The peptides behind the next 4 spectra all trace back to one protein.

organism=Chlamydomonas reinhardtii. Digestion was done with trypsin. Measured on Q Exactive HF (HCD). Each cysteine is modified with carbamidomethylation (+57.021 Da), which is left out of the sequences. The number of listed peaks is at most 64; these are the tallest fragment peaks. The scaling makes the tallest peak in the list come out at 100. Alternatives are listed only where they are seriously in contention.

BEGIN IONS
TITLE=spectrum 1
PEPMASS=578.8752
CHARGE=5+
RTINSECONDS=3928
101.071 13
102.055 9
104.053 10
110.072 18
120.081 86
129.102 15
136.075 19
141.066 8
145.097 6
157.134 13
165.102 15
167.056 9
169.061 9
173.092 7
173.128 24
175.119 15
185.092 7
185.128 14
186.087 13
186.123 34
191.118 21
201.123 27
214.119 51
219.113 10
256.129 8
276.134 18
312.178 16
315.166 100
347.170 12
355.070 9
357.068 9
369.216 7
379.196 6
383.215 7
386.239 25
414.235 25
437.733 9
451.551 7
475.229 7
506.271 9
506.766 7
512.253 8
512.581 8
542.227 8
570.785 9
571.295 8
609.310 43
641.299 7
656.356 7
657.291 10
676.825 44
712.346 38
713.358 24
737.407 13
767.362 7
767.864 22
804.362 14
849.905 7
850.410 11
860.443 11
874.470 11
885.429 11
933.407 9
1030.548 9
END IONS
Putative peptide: ANGEMMTTTALAFQAPDEHHKPEHAR
Posterior probability: 99%
Annotated peaks:
175.12 y(1)
383.22 y(3)
512.25 y(4)
609.31 y(5)
737.41 y(6)
874.47 y(7)
437.73 y(7)++
506.27 y(8)++
570.79 y(9)++
676.83 y(11)++
451.55 y(11)+++
712.35 y(12)++
475.23 y(12)+++
849.91 y(14)++
885.43 y(15)++
186.09 b(2)
767.36 y(13)-H2O++
767.86 y(13)-NH3++
169.06 b(2)-NH3
347.17 internal AFQ
101.07 imm Q
102.06 imm E
104.05 imm M
110.07 imm H
120.08 imm F
850.41 y(14)++ iso1

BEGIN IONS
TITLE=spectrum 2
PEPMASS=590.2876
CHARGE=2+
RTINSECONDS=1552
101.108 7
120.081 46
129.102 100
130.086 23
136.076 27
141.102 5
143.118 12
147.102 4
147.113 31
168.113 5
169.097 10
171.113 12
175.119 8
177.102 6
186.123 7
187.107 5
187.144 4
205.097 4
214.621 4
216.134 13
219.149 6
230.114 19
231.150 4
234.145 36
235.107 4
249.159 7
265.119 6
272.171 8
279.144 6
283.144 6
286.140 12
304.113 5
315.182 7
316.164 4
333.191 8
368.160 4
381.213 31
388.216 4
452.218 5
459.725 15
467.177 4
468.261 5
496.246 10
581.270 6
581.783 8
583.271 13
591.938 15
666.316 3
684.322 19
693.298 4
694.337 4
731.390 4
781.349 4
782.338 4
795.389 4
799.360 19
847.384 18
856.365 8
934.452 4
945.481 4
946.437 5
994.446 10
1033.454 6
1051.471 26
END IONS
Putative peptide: KGFYTSDFSK
Posterior probability: 99%
Annotated peaks:
147.11 y(1)
234.15 y(2)
381.21 y(3)
583.27 y(5)
847.38 y(7)
994.45 y(8)
1051.47 y(9)
186.12 b(2)
333.19 b(3)
799.36 b(7)
946.44 b(8)
1033.45 b(9)
129.10 y(1)-H2O
130.09 y(1)-NH3
216.13 y(2)-H2O
168.11 b(2)-H2O
169.10 b(2)-NH3
315.18 b(3)-H2O
316.16 b(3)-NH3
666.32 b(6)-H2O
781.35 b(7)-H2O
782.34 b(7)-NH3
101.11 a(1)
177.10 internal GF-CO
205.10 internal GF
235.11 internal FS
265.12 internal YT
304.11 internal TSD
368.16 internal GFY
467.18 internal YTSD
120.08 imm F
136.08 imm Y

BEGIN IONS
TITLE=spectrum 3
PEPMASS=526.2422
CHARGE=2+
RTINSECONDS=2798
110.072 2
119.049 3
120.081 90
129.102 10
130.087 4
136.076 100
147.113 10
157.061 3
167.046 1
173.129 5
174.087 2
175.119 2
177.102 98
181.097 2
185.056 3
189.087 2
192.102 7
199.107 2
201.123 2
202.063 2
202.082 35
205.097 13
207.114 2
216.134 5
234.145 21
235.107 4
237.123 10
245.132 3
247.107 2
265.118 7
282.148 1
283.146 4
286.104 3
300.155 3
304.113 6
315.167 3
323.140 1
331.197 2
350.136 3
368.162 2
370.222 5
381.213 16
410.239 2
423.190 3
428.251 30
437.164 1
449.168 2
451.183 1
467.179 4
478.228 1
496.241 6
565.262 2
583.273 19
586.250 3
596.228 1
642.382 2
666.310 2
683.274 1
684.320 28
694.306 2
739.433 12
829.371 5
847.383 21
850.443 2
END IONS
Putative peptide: GFYTSDFSK
Posterior probability: 99%
Annotated peaks:
147.11 y(1)
234.15 y(2)
381.21 y(3)
496.24 y(4)
583.27 y(5)
684.32 y(6)
847.38 y(7)
205.10 b(2)
368.16 b(3)
129.10 y(1)-H2O
130.09 y(1)-NH3
216.13 y(2)-H2O
478.23 y(4)-H2O
565.26 y(5)-H2O
666.31 y(6)-H2O
829.37 y(7)-H2O
177.10 a(2)
189.09 internal TS
207.11 internal FS-CO
235.11 internal FS
237.12 internal YT-CO
247.11 internal YT-H2O
265.12 internal YT
286.10 internal TSD-H2O
304.11 internal TSD
350.14 internal SDF
437.16 internal SDFS
451.18 internal TSDF
467.18 internal YTSD
120.08 imm F
136.08 imm Y

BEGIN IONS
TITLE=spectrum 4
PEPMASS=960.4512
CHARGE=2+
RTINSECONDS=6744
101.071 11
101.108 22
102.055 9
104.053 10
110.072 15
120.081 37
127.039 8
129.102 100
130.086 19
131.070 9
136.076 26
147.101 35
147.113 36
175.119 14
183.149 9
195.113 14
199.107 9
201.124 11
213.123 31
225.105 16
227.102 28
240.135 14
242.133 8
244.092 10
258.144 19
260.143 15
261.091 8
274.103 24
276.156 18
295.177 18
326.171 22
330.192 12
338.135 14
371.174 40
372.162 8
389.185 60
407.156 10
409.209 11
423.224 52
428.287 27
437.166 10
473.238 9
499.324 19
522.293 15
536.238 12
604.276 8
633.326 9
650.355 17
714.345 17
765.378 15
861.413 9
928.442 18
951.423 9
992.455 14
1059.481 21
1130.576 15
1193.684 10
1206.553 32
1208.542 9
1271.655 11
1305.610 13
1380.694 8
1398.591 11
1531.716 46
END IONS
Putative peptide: KMEPEVFMYDQVFEK
Posterior probability: 99%
Annotated peaks:
147.11 y(1)
276.16 y(2)
423.22 y(3)
522.29 y(4)
650.36 y(5)
765.38 y(6)
928.44 y(7)
1059.48 y(8)
1206.55 y(9)
1305.61 y(10)
1531.72 y(12)
260.14 b(2)
389.19 b(3)
714.35 b(6)
861.41 b(7)
992.46 b(8)
129.10 y(1)-H2O
130.09 y(1)-NH3
258.14 y(2)-H2O
633.33 y(5)-NH3
242.13 b(2)-H2O
371.17 b(3)-H2O
372.16 b(3)-NH3
101.11 a(1)
199.11 internal EP-CO
227.10 internal EP
244.09 internal DQ
261.09 internal ME
326.17 internal PEV
407.16 internal YDQ
473.24 internal PEVF
604.28 internal PEVFM
101.07 imm Q
102.06 imm E
104.05 imm M
120.08 imm F
136.08 imm Y
Apparently also in the isolation window: SDAYVIAEDSTVAVAPALK (2+), giving b(3) 274.10, y(4) 428.29, b(4) 437.17, y(5) 499.32, b(5) 536.24

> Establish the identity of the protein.
Uncharacterized protein (CHLRE_10g424250v5, A8ICC1).

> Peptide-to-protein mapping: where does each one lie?
KGFYTSDFSK (95-104), GFYTSDFSK (96-104), KMEPEVFMYDQVFEK (151-165), ANGEMMTTTALAFQAPDEHHKPEHAR (191-216).

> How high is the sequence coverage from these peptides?
A total of 51 of 242 residues (21%).